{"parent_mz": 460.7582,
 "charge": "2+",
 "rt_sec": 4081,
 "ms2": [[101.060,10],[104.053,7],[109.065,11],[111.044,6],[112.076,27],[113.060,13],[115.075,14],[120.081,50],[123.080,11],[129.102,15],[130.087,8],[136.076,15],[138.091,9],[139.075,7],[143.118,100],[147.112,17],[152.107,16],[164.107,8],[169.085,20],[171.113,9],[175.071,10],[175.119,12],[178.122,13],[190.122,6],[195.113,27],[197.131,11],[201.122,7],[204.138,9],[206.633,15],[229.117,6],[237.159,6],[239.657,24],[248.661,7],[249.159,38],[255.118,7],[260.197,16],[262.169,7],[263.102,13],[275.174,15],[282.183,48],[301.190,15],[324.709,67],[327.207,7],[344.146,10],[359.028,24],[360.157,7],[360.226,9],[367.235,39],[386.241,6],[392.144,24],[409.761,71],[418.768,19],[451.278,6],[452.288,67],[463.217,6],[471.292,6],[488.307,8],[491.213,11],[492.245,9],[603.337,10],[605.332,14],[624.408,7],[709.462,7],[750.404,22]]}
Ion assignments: F immonium at 120.081 | y1-H2O at 129.102 | y1-NH3 at 130.087 | a2 at 143.118 | y1 at 147.112 | b2 at 171.113 | y2 at 260.197 | int. DEV at 344.146 | int. FDE at 392.144 | y4 at 488.307 | int. FDEV at 491.213 | y5 at 603.337 | y6 at 750.404
Peptide: GIFDEVIK [0.95]
PTMs: none
Molecular formula: C43H69N9O13
Monoisotopic mass: 919.5015 Da
Mass error: +0.4 ppm
Order not shown by the fragments: G1-I2, E5-V6

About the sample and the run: Sample species: Arabidopsis thaliana. The study aims to identify proteins that interact with the receptor-like kinase FERONIA in Arabidopsis thaliana. Proteins were immunoprecipitated from FER-GFP transgenic plants and compared with a GFP control pull-down by mass spectrometry. The digestion used trypsin. Instrument: Q Exactive HF-X; fragmentation: HCD.